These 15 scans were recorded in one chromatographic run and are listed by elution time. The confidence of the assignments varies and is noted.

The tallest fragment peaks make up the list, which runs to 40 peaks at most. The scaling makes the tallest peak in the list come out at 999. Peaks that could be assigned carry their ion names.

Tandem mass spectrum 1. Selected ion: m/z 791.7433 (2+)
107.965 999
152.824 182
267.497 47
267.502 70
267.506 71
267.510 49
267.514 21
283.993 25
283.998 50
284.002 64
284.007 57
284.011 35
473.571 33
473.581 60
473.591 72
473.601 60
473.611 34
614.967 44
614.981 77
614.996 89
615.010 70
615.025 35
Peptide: unassigned

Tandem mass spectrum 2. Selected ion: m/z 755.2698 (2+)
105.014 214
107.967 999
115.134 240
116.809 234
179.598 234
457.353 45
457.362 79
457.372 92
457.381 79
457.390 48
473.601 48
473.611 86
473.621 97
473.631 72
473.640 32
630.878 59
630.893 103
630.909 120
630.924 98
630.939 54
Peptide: none found

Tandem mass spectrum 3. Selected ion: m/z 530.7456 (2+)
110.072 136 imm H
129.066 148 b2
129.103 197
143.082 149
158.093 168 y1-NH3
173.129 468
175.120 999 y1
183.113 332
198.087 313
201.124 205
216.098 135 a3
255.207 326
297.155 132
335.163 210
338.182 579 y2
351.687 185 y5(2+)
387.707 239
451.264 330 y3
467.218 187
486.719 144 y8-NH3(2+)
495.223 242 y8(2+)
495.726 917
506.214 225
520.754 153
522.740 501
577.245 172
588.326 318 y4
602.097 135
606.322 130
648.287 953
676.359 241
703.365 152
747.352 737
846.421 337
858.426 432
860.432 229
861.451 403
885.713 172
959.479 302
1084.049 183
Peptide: AGDDNHLYR
Probability correct: 95%
Modified residues: none
Mass error: +3.1 ppm
Order taken from the database: none

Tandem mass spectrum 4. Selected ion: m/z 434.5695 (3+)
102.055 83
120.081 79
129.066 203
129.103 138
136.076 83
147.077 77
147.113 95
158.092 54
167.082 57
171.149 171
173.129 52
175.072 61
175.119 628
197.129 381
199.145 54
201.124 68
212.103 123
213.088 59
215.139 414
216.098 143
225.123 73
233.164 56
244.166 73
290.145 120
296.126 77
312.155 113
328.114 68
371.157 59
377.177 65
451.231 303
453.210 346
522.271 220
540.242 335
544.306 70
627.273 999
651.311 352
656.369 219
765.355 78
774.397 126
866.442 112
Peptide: no peptide assigned

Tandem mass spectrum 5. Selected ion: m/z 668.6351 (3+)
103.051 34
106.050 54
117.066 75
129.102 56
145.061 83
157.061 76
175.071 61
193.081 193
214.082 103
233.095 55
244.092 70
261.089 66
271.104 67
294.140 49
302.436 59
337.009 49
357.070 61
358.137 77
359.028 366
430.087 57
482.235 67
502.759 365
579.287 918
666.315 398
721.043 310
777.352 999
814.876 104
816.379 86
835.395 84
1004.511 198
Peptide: no confident match

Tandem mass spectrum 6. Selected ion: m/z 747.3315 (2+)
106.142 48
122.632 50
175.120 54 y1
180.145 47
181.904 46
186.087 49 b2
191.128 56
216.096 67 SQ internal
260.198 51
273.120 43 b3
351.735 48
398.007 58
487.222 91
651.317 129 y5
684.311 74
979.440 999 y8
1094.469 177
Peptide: ANSQNPC[Carbamidomethyl]ASNQFR
Probability correct: 90%
Modified residues: carbamidomethylation on C7
Mass error: +0.5 ppm
Order taken from the database: A1-N2, Q4-N5, P6-A8, S9-F12

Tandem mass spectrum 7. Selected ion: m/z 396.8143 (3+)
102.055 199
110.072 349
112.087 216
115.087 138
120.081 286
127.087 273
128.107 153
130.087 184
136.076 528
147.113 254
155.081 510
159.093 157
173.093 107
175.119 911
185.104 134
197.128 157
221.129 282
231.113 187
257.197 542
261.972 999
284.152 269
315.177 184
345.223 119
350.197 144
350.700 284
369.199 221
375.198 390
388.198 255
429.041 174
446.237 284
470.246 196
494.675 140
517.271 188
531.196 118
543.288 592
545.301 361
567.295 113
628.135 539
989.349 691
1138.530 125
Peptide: no peptide assigned

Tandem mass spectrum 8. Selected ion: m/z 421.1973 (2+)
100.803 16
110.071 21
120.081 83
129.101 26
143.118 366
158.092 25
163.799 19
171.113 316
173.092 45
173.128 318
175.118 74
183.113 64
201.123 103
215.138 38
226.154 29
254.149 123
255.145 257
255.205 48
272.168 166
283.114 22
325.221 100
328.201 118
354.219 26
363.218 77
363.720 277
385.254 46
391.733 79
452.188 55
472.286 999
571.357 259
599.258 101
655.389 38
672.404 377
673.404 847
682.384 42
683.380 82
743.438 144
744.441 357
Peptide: none found
A peptide near this m/z would explain some peaks: VATVSLPR, 2+, precursor 421.76. Ions: b2 at 171.11; y1 at 175.12; y3 at 385.25; y4 at 472.29; y5 at 571.36; y6 at 672.40; y7 at 743.44

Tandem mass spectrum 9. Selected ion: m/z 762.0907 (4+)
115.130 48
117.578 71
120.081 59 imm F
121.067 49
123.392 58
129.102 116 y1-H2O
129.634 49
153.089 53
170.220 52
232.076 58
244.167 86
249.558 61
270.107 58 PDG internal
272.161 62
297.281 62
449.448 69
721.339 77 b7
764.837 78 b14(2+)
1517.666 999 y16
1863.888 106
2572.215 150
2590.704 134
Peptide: DPKDPPAQGC[Carbamidomethyl]SEFVPDGAGGDGESAVDKDK
Probability correct: 60%
Lower-ranked matches: other, probability 40%

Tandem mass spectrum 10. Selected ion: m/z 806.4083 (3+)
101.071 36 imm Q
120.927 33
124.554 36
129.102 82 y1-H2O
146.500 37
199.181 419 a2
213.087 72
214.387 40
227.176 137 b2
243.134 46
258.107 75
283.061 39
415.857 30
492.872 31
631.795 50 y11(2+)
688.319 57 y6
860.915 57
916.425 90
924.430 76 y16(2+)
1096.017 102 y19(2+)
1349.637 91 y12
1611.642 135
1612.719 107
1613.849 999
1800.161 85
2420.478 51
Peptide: IIETIQEIQSTSEEKPNNESK
Probability correct: 90%
Modified residues: none
Mass error: +2.5 ppm
Order taken from the database: E3-I5, Q6-Q9, T11-K15, P16-K21

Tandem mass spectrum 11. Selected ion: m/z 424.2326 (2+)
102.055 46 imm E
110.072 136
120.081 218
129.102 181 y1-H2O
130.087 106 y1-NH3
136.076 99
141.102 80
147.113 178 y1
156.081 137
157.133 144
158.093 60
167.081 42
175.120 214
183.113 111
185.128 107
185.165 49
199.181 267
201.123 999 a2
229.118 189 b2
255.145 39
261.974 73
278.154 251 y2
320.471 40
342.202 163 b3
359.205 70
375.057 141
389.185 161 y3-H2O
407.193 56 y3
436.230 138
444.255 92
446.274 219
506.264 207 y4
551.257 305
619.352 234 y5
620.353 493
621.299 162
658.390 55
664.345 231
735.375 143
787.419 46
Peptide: DIIVEMK
Probability correct: 90%
Modified residues: none
Mass error: -1.7 ppm
Order taken from the database: D1-I2

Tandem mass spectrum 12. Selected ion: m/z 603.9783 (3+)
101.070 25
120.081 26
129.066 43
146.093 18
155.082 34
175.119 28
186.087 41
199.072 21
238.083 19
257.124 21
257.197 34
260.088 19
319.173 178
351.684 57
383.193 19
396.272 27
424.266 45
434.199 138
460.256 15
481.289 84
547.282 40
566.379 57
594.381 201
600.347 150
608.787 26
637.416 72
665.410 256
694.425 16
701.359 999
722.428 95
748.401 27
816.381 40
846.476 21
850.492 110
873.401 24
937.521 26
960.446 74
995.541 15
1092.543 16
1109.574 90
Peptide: unknown

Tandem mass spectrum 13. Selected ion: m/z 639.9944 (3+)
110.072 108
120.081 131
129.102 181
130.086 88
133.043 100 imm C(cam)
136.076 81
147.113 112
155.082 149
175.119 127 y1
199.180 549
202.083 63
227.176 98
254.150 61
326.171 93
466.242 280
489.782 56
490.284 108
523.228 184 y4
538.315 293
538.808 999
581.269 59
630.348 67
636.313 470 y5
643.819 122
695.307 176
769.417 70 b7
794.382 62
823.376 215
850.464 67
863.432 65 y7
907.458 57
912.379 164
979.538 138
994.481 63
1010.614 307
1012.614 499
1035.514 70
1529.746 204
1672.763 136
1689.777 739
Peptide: GKENVQLSAQNILSC[Carbamidomethyl]TR
Probability correct: 85%
Lower-ranked matches: other, probability 15%
Modified residues: carbamidomethylation on C15
Mass error: -6.5 ppm
Order taken from the database: G1-L7, S8-Q10, N11-I12, S14-T16

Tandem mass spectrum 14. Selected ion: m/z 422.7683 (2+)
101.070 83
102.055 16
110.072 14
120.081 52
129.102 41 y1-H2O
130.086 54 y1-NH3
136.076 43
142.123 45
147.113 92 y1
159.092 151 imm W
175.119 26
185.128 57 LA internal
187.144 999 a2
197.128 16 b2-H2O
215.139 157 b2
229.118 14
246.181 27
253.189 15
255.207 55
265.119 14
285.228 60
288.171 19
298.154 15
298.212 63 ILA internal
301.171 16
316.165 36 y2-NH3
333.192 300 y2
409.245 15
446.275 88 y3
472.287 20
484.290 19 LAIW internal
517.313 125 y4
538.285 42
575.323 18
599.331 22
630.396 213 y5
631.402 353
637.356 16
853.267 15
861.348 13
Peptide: TILAIWK
Probability correct: 95%
Modified residues: none
Mass error: +0.3 ppm
Order taken from the database: T1-I2

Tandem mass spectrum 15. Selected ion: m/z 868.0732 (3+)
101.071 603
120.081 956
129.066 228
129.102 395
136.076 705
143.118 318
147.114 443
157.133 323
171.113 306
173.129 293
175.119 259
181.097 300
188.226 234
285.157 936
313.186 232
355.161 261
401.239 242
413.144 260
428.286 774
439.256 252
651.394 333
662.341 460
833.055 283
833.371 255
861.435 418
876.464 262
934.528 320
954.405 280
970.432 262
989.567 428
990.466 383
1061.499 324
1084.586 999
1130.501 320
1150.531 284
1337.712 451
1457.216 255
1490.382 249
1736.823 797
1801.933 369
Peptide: no reliable match

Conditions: Material from Drosophila melanogaster was analysed. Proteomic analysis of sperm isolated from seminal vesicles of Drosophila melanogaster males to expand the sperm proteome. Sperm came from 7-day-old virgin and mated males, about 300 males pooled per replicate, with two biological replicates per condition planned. Sample conditions: strain: w1118; material: sperm from seminal vesicles; time: 7 days old; medium: cornmeal medium. The protease used was trypsin. What were the spectra measured on? Q Exactive.